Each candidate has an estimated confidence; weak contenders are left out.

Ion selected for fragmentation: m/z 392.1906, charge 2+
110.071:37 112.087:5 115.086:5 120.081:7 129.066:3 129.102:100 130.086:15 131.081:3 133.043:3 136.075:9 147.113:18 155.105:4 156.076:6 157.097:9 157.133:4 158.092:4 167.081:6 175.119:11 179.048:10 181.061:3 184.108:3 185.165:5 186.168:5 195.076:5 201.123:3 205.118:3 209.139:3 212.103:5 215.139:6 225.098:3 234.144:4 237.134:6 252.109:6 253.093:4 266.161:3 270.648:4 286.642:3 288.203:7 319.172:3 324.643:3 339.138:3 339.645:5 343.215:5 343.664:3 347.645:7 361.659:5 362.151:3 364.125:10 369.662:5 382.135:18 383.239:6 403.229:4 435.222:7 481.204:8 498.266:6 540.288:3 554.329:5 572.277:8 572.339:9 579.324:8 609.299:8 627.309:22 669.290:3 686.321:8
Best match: PNHSNSK (confidence 0.95)
Peak annotations:
y1-H2O: 129.102
immonium H: 110.071
y1: 147.113
y1-NH3: 130.086
y6: 686.321
y5: 572.277
y4: 435.222
b2-NH3: 195.076
b2: 212.103
y2: 234.144
y6²⁺: 343.664
y6-NH3: 669.290
a2: 184.108
int. NHS: 339.138
y5²⁺: 286.642

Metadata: Sample origin: Bos taurus. Recorded for this sample: material: rod outer segment membranes. Proteins were subjected to digestion with trypsin. Mass spectrometer Orbitrap Exploris 480, fragmentation HCD.